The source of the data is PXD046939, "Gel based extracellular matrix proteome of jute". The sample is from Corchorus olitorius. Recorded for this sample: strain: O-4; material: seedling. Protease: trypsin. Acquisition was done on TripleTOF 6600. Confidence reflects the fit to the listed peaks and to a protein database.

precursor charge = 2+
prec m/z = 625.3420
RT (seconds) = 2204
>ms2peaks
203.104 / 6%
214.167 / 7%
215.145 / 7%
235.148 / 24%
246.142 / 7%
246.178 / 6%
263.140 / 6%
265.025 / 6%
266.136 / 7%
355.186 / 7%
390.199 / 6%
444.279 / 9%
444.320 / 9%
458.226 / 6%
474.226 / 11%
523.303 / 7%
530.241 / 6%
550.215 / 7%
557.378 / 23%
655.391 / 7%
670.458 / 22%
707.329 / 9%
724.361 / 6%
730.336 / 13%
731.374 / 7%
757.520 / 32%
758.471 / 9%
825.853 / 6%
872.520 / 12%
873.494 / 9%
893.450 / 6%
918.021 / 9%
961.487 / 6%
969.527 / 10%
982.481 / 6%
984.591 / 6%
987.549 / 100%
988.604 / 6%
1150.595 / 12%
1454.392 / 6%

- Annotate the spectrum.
  444.279 = y4, 557.378 = y5 +L, 670.458 = y6 +L, 872.520 = y8 +DS, 987.549 = y9 +D, 1150.595 = y10 +Y, 263.140 = b2 +VY, 969.527 = y9-H2O, 235.148 = a2

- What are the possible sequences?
  VYDDSLLVVAR
Estimated probability: 0.99

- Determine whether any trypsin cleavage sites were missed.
  Missed cleavages: none.

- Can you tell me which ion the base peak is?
  m/z 987.549 corresponds to y9, i.e. the last 9 residues (DDSLLVVAR), charge 1+.

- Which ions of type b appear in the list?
  b2.

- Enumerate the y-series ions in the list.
  y4, y5, y6, y8, y9 and y10.